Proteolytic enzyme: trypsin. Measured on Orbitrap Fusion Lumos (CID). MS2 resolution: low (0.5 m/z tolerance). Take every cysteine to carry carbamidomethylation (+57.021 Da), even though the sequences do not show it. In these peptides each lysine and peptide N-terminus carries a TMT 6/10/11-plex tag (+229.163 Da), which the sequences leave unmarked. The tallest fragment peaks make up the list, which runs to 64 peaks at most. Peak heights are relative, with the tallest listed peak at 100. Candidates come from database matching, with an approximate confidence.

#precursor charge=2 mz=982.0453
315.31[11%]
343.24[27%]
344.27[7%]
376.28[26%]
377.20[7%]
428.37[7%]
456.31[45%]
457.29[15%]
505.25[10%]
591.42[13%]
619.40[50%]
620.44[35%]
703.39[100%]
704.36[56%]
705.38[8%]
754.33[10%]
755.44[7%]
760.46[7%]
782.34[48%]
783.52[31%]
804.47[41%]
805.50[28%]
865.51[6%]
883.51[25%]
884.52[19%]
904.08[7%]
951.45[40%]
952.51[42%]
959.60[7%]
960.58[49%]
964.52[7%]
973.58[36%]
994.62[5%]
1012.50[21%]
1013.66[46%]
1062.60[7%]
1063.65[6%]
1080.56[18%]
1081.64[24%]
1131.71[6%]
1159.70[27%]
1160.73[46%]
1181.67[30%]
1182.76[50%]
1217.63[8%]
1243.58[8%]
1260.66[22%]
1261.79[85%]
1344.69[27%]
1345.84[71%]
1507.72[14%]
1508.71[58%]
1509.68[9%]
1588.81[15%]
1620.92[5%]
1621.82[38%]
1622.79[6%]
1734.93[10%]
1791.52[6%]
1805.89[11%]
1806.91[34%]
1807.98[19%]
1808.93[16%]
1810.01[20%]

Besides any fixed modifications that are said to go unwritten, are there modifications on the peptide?
No, none.

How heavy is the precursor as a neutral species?
It is 1962.076 Da, since (m/z − 1.00728) × 2 gives that value.

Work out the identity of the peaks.
- y(1) +K, 376.28
- y(2) +E, 505.25
- y(4) +PT, 703.39
- y(5) +T, 804.47
- y(6) +F, 951.45
- y(7) +E, 1080.56
- y(8) +T, 1181.67
- y(9) +Y, 1344.69
- y(10) +Y, 1507.72
- y(11) +L, 1620.92
- b(1) +L, 343.24
- b(2) +L, 456.31
- b(3) +Y, 619.40
- b(4) +Y, 782.34
- b(5) +T, 883.51
- b(6) +E, 1012.50
- b(7) +F, 1159.70
- b(8) +T, 1260.66
- y(7)-H2O, 1062.60
- b(5)-H2O, 865.51
- b(6)-H2O, 994.62
- a(1), 315.31
- a(2), 428.37
- a(3), 591.42
- a(7), 1131.71
- y(10)++ or a(4), 754.33
- y(1) M+1, 377.20
- b(2) M+1, 457.29
- y(4) M+1, 704.36
- b(4) M+1, 783.52
- y(7)-H2O M+1, 1063.65

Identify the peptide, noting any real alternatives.
LLYYTEFTPTEK
Confidence: almost certain, 99%

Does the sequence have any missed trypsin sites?
No missed cleavages.

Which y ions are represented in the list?
y1, y2, y4, y5, y6, y7, y8, y9, y10 and y11.

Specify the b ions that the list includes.
b1, b2, b3, b4, b5, b6, b7 and b8.

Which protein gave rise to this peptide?
Beta-2-microglobulin (B2M, P61769), residues 84 to 95.